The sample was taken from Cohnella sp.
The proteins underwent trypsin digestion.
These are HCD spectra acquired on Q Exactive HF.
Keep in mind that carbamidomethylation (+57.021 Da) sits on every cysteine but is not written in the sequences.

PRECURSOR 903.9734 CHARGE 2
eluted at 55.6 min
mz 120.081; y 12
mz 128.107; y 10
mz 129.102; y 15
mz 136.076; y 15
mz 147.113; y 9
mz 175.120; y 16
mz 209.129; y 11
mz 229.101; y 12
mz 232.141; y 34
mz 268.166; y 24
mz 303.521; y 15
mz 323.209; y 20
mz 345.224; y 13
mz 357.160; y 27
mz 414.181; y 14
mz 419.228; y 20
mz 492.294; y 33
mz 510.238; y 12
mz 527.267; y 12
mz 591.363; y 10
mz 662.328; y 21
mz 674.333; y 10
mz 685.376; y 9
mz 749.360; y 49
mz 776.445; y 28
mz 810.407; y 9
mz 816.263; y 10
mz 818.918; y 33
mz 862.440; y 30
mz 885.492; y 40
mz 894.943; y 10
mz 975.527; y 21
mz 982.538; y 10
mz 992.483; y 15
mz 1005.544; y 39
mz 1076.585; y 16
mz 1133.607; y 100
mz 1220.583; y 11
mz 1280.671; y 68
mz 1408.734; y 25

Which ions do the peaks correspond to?
- F immonium, 120.081
- y1, 175.120
- internal PM, 229.101
- y2, 232.141
- b3, 268.166
- y3, 345.224
- internal PMQ, 357.160
- internal GPMQ, 414.181
- y4, 492.294
- b5-NH3, 510.238
- b5, 527.267
- y5, 591.363
- b6, 674.333
- y7, 776.445
- y15-NH3 2+, 810.407
- y15 2+, 818.918
- y9, 1005.544
- y10, 1076.585
- y11, 1133.607
- y12, 1280.671
- y13, 1408.734

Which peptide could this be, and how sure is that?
{"LGPMQFGATQGQVFLGR": "99%"}

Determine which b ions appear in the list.
b3, b5 and b6.

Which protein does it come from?
ATP-dependent zinc metalloprotease FtsH (ftsH, A0ABT6TR96, Cohnella hashimotonis), residues 527 to 543.

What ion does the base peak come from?
For m/z 1133.607, the assignment is y11: the last 11 residues (GATQGQVFLGR), charge 1+.